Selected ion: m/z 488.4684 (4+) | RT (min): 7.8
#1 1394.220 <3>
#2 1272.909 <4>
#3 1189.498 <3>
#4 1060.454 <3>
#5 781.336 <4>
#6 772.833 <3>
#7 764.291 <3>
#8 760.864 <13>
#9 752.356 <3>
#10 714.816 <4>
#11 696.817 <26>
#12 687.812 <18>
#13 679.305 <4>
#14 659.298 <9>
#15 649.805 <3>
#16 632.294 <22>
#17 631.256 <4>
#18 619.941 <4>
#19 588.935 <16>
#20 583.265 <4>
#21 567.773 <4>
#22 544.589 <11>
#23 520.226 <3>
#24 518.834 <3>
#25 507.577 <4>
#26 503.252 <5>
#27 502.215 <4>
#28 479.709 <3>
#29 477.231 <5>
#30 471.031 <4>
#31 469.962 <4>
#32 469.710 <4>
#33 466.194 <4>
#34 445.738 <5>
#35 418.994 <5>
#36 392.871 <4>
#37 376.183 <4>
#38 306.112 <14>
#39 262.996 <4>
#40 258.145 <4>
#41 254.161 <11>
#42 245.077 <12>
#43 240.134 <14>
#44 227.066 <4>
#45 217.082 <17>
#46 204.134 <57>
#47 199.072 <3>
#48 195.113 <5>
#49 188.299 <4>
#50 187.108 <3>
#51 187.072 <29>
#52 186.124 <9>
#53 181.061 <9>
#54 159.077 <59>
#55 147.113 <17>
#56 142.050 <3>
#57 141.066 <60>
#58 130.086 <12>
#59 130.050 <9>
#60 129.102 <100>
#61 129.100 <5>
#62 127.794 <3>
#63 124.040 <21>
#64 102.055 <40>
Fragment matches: 147.113 = y1, 204.134 = y2, 376.183 = y4, 477.231 = y5, 445.738 = y8^2, 503.252 = y9^2, 567.773 = y10^2, 632.294 = y11^2, 696.817 = y12^2, 760.864 = y13^2, 507.577 = y13^3, 588.935 = y15^3, 187.072 = b2, 129.102 = y1-H2O, 130.086 = y1-NH3, 186.124 = y2-H2O, 187.108 = y2-NH3, 687.812 = y12-H2O^2, 752.356 = y13-NH3^2, 159.077 = a2, 502.215 = EDEK internal, 102.055 = imm. E
Putative peptide: GEDEKEEEDRKETGDGK
Posterior probability: 99%
Mods: none; Elemental formula: C76H123N23O37; Mass error: -0.3 ppm; Share of listed intensity explained: 60%; Measured neutral mass: 1949.844 Da

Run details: Sample: Homo sapiens. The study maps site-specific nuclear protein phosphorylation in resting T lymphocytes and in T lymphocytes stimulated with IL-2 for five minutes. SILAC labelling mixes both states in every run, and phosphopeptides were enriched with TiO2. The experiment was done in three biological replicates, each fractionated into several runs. Experimental condition: material: T lymphocyte nuclei; extract: TiO2 phosphopeptide enrichment; silac mix: resting vs IL-2 stimulated 5 min. Digest: trypsin. Fragmented by HCD.